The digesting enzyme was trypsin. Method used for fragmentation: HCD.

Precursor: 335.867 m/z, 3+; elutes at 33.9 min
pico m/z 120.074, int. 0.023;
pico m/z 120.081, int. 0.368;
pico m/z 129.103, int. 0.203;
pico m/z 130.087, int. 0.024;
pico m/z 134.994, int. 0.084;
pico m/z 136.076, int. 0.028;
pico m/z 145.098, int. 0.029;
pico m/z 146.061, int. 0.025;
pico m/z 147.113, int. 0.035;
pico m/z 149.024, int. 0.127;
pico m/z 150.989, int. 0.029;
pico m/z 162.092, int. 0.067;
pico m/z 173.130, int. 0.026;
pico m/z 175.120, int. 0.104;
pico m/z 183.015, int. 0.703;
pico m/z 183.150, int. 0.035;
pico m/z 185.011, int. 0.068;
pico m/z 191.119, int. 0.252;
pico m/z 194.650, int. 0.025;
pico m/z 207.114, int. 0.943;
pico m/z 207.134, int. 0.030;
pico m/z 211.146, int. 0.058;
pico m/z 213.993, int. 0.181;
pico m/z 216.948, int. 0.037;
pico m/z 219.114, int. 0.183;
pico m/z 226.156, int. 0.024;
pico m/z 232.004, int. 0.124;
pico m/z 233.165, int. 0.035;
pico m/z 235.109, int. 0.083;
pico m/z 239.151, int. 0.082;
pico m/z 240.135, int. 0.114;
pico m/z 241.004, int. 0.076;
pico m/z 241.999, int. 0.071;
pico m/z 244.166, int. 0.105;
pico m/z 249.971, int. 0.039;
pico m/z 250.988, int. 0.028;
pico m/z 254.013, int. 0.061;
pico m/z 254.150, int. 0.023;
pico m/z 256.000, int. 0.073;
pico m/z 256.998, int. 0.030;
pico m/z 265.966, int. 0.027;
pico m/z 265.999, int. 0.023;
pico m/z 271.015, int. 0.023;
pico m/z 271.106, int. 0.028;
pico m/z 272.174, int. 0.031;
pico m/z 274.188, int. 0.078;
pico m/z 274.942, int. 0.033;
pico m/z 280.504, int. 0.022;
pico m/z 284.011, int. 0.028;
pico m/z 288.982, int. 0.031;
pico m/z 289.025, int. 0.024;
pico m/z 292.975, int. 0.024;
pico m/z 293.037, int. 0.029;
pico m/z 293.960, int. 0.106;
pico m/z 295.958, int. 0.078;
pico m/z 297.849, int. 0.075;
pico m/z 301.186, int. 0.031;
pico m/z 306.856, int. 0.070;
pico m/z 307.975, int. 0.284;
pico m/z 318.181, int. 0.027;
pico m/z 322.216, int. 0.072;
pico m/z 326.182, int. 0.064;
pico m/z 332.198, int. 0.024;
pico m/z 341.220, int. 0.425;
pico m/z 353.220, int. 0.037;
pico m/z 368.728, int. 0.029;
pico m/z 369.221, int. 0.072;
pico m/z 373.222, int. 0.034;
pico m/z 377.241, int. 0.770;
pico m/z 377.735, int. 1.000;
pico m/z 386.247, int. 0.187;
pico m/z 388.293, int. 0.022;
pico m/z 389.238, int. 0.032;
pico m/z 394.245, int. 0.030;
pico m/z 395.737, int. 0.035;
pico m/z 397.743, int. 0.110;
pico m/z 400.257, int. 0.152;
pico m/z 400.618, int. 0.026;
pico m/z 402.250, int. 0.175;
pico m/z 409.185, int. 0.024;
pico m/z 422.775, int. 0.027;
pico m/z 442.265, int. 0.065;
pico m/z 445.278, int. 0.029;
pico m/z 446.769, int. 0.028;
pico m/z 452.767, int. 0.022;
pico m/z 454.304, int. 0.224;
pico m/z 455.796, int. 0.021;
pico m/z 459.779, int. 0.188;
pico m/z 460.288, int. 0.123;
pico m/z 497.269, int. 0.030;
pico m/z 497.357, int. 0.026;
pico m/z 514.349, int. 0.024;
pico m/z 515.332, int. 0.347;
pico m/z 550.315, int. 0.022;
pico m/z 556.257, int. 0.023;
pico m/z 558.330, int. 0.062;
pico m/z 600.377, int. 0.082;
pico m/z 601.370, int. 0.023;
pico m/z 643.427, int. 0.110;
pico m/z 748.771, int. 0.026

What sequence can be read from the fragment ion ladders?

The precursor ion (m/z 335.867, charge 3+) has a neutral mass of 1004.579 Da.

Reading the y ions from the C-terminus, with water plus a proton (19.018) as the start:
y1 175.120: +156.102 = R
y2 274.188: +99.068 = V
y3 402.250: +128.062 = Q
y4 515.332: +113.082 = L/I
y5 643.427: +128.095 = K
Between the last y ion and the whole peptide (MH+): 362.16 = a gap (residues unknown)

Together the steps give {362.16}KLQVR, with each open stretch written as its mass. I and L are not distinguished.

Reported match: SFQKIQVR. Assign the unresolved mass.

362.16 Da is SFQ, whose residues add up to 362.159.
Whole peptide: calculated 1004.577 Da, measured 1004.579.

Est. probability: 0.99
Peak annotations: 175.120 [y1]; 274.188 [y2]; 402.250 [y3]; 515.332 [y4]; 643.427 [y5]; 322.216 [y5++]; 386.247 [y6++]; 459.779 [y7++]; 306.856 [y7+++]; 235.109 [b2]; 377.735 [y6-NH3++]; 207.114 [a2]; 341.220 [int IQV]; 120.081 [imm F]